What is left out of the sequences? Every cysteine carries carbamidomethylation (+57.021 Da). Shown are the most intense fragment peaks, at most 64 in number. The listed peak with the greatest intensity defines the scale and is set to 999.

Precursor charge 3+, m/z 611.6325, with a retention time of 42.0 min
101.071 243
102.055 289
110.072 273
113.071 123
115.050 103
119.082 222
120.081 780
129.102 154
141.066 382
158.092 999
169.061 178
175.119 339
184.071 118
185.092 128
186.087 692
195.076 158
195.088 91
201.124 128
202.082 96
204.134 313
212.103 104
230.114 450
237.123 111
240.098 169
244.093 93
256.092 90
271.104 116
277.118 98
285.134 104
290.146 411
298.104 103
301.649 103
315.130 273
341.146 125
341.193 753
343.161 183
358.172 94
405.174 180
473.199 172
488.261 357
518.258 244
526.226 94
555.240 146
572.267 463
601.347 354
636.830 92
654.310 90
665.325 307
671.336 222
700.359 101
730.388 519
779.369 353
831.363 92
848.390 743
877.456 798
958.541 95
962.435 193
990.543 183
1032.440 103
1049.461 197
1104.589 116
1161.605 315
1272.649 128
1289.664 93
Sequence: NAETQQGNIFELFHGK (90%)
Molecular formula: C81H121N23O26; Monoisotopic mass: 1831.8853 Da; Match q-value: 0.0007; Precursor neutral mass: 1831.876 Da
Assignments:
101.07: imm(Q)
102.06: imm(E)
110.07: imm(H)
120.08: imm(F)
129.10: y1-H2O
158.09: a2
169.06: b2-NH3
186.09: b2
195.09: internal HG
204.13: y2
212.10: internal TQ-H2O
230.11: internal TQ
277.12: internal FE
285.13: internal FH
298.10: b3-NH3
315.13: b3
341.19: y3
358.17: internal TQQ
488.26: y4
526.23: b5-H2O
601.35: y5
700.36: y12-H2O++
730.39: y6
877.46: y7
990.54: y8
1104.59: y9
1161.61: y10
1272.65: y11-NH3
1289.66: y11

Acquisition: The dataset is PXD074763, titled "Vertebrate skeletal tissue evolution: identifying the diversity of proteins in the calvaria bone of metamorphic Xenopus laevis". Taxonomy: Xenopus laevis. For digestion, trypsin was used. Data were collected with HCD fragmentation on Q Exactive HF-X.